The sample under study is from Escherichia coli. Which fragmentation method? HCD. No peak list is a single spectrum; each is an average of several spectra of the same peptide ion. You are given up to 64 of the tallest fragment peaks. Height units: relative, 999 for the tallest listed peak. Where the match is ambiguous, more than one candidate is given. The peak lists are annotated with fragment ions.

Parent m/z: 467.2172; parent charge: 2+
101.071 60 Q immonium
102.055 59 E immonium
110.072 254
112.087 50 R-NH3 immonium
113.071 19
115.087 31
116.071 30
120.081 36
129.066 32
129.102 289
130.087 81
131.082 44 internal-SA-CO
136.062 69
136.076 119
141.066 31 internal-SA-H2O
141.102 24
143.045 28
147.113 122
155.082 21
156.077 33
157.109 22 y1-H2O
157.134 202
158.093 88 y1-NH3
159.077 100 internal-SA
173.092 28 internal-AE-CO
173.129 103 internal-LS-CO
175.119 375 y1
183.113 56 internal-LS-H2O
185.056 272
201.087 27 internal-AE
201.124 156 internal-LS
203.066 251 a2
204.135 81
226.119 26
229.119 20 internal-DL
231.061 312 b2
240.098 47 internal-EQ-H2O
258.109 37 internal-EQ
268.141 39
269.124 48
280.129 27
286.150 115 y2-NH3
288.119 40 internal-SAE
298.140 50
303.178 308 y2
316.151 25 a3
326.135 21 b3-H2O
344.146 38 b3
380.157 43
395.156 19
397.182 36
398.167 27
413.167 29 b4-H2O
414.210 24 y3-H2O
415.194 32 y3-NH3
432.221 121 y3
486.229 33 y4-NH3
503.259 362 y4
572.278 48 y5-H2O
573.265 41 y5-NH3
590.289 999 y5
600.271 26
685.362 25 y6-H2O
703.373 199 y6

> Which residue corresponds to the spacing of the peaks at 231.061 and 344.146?
Observed difference: 113.085. Matching residue: leucine or isoleucine (L/I). Residue mass: 113.084.

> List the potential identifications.
DDLSAEQR
P(correct): 99%

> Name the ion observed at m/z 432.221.
The m/z 432.221 peak is y3, meaning the last 3 residues (EQR), charge 1+.